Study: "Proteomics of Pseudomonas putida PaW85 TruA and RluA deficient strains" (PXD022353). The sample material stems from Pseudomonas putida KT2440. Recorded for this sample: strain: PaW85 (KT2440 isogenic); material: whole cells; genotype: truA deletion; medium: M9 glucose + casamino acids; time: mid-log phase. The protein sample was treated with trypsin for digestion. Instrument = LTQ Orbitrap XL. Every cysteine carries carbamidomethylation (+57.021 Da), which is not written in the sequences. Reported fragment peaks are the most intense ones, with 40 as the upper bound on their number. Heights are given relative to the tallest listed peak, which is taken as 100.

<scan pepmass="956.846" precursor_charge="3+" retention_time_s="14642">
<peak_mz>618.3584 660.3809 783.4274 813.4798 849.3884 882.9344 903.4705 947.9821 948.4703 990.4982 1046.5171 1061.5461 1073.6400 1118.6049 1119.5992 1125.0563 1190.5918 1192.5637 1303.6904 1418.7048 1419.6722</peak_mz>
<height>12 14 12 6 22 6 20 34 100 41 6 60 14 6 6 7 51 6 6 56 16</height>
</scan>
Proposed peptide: KKNSELLFIYTIDLEASNEAELLSK (90%)
Modifications: none
Elemental formula: C129H210N30O43
Matched intensity: 56%
Bond coverage: 9 of 24
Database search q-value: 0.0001
Source protein: FAD-dependent protein C-terminal domain-containing protein (PP_1134, Q88NS1)
Residues: 47-71
Organism: Pseudomonas putida
Precursor neutral mass: 2867.516 Da
Fragment assignments:
m/z 660.3809: y6
m/z 783.4274: b13^2
m/z 813.4798: b7
m/z 903.4705: y8
m/z 990.4982: y9
m/z 1061.5461: y10
m/z 1073.6400: b9
m/z 1190.5918: y11
m/z 1303.6904: y12
m/z 1418.7048: y13